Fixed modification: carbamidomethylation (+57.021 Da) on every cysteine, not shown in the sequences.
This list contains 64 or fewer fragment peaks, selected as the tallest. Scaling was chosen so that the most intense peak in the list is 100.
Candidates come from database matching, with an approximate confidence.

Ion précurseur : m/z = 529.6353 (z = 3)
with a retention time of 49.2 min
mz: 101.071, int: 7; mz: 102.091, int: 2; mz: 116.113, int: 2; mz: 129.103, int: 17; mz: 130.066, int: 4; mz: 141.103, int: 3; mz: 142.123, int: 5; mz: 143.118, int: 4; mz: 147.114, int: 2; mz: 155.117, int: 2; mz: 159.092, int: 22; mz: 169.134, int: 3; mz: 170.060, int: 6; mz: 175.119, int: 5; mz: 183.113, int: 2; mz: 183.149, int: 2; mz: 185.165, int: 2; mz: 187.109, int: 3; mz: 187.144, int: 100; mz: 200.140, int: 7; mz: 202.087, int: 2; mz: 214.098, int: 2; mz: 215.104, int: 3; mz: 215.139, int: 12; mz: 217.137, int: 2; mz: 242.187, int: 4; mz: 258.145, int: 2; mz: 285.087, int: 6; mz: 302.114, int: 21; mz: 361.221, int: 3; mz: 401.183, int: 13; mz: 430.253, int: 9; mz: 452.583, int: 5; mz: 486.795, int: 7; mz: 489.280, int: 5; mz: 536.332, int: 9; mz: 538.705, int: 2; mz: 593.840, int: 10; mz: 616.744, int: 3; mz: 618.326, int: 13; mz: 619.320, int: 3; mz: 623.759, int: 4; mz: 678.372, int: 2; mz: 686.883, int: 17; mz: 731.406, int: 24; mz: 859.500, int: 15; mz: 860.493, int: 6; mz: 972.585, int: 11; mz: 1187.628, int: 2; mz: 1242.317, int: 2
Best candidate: TIWDVLKLEQVSR (confidence 0.99)
Monoisotopic mass: 1585.8828 Da
Mass error: +0.8 ppm
Explained intensity: 75%
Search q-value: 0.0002
Source protein: Apolipoprotein B-100 (apoba, A0A1S3SQ44)
Position in protein: 3623-3635
Order not fixed by the main ion series: T1-I2, V11-S12
Annotated peaks: 101.07 -> immonium Q; 159.09 -> immonium W; 175.12 -> y(1); 187.11 -> internal VS; 187.14 -> a(2); 215.10 -> internal DV; 215.14 -> b(2); 242.19 -> internal LK; 302.11 -> internal WD; 361.22 -> y(3); 401.18 -> internal WDV; 430.25 -> y(7)²⁺; 486.80 -> y(8)²⁺; 489.28 -> y(4); 536.33 -> y(9)²⁺; 593.84 -> y(10)²⁺; 618.33 -> y(5); 678.37 -> y(11)-NH3²⁺; 686.88 -> y(11)²⁺; 731.41 -> y(6); 859.50 -> y(7); 972.59 -> y(8)

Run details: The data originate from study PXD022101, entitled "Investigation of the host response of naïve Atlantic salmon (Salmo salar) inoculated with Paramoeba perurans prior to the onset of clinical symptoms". Sample organism: Salmo salar. Sample details: material: blood serum. Protease used: trypsin. The measurements used Q Exactive as the mass spectrometer and HCD for fragmentation.